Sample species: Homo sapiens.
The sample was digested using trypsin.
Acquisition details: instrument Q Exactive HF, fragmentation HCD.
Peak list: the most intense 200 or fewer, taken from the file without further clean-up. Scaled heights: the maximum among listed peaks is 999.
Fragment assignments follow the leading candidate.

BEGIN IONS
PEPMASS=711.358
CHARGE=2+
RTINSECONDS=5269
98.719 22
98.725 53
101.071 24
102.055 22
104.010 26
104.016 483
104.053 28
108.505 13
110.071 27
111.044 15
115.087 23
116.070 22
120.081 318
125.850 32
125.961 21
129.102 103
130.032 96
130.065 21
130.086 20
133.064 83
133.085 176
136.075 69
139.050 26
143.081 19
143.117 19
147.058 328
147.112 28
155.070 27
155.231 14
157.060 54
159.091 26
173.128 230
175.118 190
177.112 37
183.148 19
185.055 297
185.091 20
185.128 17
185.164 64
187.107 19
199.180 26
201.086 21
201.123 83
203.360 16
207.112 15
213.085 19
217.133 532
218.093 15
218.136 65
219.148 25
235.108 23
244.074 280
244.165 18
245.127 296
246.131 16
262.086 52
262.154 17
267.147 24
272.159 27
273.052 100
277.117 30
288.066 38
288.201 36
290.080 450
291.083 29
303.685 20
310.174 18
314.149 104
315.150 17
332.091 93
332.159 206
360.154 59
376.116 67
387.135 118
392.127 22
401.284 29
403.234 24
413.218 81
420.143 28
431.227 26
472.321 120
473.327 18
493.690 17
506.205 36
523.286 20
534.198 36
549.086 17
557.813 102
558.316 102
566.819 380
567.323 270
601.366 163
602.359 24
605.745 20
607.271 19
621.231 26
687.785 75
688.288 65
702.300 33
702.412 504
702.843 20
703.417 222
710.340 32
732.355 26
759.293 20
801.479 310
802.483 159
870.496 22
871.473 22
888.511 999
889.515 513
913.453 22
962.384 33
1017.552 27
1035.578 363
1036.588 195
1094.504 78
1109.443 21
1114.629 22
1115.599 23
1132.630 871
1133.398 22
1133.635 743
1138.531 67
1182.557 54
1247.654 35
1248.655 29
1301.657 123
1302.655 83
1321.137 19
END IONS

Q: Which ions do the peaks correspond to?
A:
175.118  y1
288.201  y2
401.284  y3
472.321  y4
601.366  y5
702.412  y6
801.479  y7
888.511  y8
1035.578  y9
1132.630  y10
566.819  y10++
1247.654  y11
290.080  b2
387.135  b3
534.198  b4
621.231  b5
870.496  y8-H2O
1114.629  y10-H2O
1115.599  y10-NH3
557.813  y10-H2O++
147.058  a1
262.086  a2
506.205  a4
702.843  parent-NH3++
173.128  internal-VT-CO
185.091  internal-DP-CO
185.128  internal-AL
187.107  internal-SV
201.086  internal-EA
201.123  internal-VT
207.112  internal-FS-CO
213.085  internal-DP
217.133  internal-PF-CO
235.108  internal-FS
245.127  internal-PF
314.149  internal-PFS-H2O
332.159  internal-PFS
360.154  internal-DPF
431.227  internal-PFSV
102.055  immonium E
120.081  immonium F
218.136  internal-PF-CO 13C
246.131  internal-PF 13C
291.083  b2 13C
315.150  internal-PFS-H2O 13C
473.327  y4 13C
558.316  y10-H2O++ 13C
567.323  y10++ 13C
703.417  y6 13C
802.483  y7 13C
889.515  y8 13C
1036.588  y9 13C
1133.635  y10 13C
1248.655  y11 13C

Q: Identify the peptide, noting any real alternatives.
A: C[Propionamide]DPFSVTEALIR
Match confidence: very strong, 99%

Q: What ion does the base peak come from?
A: m/z 888.511 is due to y8, that is, the last 8 residues (SVTEALIR), charge 1+.

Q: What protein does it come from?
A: Glutamine synthetase (GLUL, P15104), residues 346 to 357.

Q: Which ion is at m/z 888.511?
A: At m/z 888.511: y8, corresponding to the last 8 residues (SVTEALIR), charge 1+.

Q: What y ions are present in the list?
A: y1, y2, y3, y4, y5, y6, y7, y8, y9, y10 and y11.